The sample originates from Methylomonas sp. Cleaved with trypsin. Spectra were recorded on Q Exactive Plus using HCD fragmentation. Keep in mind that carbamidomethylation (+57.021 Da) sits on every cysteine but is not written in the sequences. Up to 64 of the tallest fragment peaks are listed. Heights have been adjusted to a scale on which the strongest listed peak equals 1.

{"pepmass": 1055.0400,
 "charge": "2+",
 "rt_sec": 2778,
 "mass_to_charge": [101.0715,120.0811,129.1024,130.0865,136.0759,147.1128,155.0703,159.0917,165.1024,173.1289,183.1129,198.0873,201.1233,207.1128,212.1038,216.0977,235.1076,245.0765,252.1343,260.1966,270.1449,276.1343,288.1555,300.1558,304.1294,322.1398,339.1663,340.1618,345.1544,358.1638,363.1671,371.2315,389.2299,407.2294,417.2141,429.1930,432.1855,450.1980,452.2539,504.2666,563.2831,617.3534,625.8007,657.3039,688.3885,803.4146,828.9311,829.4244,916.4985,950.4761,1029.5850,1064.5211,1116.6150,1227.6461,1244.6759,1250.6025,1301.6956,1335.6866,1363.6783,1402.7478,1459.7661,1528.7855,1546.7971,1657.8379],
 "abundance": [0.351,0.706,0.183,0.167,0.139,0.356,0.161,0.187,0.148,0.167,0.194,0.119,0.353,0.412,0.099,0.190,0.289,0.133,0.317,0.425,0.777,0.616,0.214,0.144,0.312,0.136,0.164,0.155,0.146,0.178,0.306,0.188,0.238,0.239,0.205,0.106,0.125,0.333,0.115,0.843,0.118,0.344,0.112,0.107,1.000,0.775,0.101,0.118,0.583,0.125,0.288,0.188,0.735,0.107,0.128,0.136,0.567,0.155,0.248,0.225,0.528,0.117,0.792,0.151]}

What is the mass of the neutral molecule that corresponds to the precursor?
A neutral mass of 2108.065 Da follows from (m/z − 1.00728) × 2.

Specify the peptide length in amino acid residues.
Length: 20 residues.

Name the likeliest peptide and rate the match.
ISSFQSGTGQSLLDAIDELK
Probability: 0.99

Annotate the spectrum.
147.1128 -> y1, 260.1966 -> y2, 504.2666 -> y4, 617.3534 -> y5, 688.3885 -> y6, 803.4146 -> y7, 916.4985 -> y8, 1029.5850 -> y9, 1116.6150 -> y10, 1244.6759 -> y11, 1301.6956 -> y12, 1402.7478 -> y13, 1459.7661 -> y14, 1546.7971 -> y15, 201.1233 -> b2, 288.1555 -> b3, 563.2831 -> b5, 129.1024 -> y1-H2O, 130.0865 -> y1-NH3, 371.2315 -> y3-H2O, 1227.6461 -> y11-NH3, 1528.7855 -> y15-H2O, 1657.8379 -> y16-NH3, 828.9311 -> y16-H2O 2+, 829.4244 -> y16-NH3 2+, 183.1129 -> b2-H2O, 270.1449 -> b3-H2O, 417.2141 -> b4-H2O, 173.1289 -> a2, 198.0873 -> internal-QS-H2O, 207.1128 -> internal-SF-CO, 216.0977 -> internal-QS, 235.1076 -> internal-SF, 245.0765 -> internal-DE, 276.1343 -> internal-FQ, 300.1558 -> internal-LDA, 304.1294 -> internal-SSF-H2O, 322.1398 -> internal-SSF, 345.1544 -> internal-SFQ-H2O, 358.1638 -> internal-IDE, 363.1671 -> internal-SFQ, 450.1980 -> internal-SSFQ, 101.0715 -> immonium Q, 120.0811 -> immonium F

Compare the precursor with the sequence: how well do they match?
Taking 1055.0391 as the calculated m/z, the error equals +0.8 ppm.

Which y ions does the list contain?
y1, y2, y4, y5, y6, y7, y8, y9, y10, y11, y12, y13, y14 and y15.